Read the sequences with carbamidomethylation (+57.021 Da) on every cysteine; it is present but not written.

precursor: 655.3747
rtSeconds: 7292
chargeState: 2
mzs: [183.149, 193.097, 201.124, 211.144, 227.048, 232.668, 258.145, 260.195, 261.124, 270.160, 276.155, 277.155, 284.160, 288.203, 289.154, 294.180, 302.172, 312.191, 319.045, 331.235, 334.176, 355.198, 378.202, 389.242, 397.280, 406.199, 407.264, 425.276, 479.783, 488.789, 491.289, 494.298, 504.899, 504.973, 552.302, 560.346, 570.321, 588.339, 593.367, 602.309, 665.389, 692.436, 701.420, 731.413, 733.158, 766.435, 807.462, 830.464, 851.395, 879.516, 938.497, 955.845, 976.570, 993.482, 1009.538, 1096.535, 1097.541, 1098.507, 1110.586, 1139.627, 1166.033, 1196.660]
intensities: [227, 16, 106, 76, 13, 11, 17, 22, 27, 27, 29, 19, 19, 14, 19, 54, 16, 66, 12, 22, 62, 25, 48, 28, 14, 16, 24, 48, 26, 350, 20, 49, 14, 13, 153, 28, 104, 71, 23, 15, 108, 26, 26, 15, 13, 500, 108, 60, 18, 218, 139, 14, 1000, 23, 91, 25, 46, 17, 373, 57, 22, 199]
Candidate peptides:
  LGYPITLYLEK: 50%
  IGYPITLYLEK: 50%
I/L variants: identical fragment masses.
Interpreted peaks under the best match:
y2 +EK: 276.155
y3 +L: 389.242
y4 +Y: 552.302
y5 +L: 665.389
y6 +T: 766.435
y7 +I: 879.516
y8 +P: 976.570
y8^2: 488.789
y9 +Y: 1139.627
y9^2: 570.321
y10 +G: 1196.660
b3 +LGY: 334.176
y2-H2O: 258.145
y8-H2O^2: 479.783
int(PI-CO): 183.149
int(PI): 211.144
int(YP): 261.124
int(LY): 277.155
int(PIT-H2O): 294.180
int(PIT): 312.191
int(TLY): 378.202
int(YLE): 406.199
int(PITL): 425.276
int(ITLY): 491.289
int(PITLY): 588.339
int(PITLYL): 701.420

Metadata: In terms of species, the sample is from Homo sapiens. Recorded for this sample: run type: fraction series; material: cell lysate tryptic digest; method: 2D SCX-RP UHPLC-MS/MS, long gradients; fraction: SCX 20 mM salt step. Fragmented by HCD.